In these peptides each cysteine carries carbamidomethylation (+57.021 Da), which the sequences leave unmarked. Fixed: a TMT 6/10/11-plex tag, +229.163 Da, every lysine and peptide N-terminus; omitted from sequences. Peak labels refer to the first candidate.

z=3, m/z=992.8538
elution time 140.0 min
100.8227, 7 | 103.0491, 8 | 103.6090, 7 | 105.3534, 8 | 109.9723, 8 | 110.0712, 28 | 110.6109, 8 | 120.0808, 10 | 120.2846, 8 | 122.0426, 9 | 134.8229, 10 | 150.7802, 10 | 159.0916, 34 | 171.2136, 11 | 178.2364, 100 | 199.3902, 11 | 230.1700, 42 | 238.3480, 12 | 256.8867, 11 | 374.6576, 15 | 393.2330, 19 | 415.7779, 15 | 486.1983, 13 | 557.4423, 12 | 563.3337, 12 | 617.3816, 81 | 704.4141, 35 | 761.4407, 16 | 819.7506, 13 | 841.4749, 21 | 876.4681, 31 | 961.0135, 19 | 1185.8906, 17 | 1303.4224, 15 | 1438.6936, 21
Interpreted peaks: 617.3816: y4; 704.4141: y5 +S; 841.4749: y6 +H; 393.2330: b1 +Y; 563.3337: b3 +IG; 761.4407: b5 +PT; 876.4681: b6 +D; 1438.6936: b11; 110.0712: H immonium; 120.0808: F immonium; 159.0916: W immonium; 230.1700: cleaved tag
Possible identities:
1. YIGPTDFQEGTWIGVELHSPSGK	high
Modified residues: only the fixed ones
Error: -1.3 ppm
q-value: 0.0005
From protein: Kinesin family member 13B (KIF13B, A0ABI7YWQ4)
Residues whose order the peaks leave open: I2-G3, P4-T5, F7-T11, W12-L17, P20-K23

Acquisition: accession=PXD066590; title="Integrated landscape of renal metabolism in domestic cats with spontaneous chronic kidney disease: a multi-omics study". Organism of origin: Felis catus. Experimental condition: material: kidney medulla. Peptides were produced with trypsin as the protease. Instrument of acquisition: Orbitrap Fusion Lumos.